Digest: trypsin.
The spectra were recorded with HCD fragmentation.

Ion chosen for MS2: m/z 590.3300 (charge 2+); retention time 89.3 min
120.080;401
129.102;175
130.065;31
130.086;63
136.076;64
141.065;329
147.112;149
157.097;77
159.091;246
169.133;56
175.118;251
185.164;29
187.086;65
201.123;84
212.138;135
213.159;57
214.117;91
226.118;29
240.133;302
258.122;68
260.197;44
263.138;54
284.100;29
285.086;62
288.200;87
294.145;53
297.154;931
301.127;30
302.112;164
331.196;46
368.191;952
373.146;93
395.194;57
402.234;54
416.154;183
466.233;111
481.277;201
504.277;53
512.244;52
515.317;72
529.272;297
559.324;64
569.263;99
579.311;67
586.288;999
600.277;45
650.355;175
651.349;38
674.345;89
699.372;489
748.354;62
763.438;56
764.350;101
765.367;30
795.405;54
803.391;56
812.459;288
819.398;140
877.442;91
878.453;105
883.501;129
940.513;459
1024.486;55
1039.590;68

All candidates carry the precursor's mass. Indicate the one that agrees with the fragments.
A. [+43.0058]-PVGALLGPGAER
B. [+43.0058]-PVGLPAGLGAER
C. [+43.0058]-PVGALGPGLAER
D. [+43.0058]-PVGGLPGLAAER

A, [+43.0058]-PVGALLGPGAER. Number of matched b and y ions: 13 for A, 7 for B, 11 for C and 8 for D.

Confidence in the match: 90%
Peak assignments:
175.118,y1 +R
529.272,y5
586.288,y6 +G
699.372,y7 +L
812.459,y8 +L
883.501,y9 +A
940.513,y10 +G
1039.590,y11 +V
141.065,b1 +[+43.0058]-P
240.133,b2 +V
297.154,b3 +G
368.191,b4 +A
481.277,b5 +L
512.244,y5-NH3
569.263,y6-NH3
212.138,a2
129.102,internal VG-CO
157.097,internal VG
226.118,internal PGA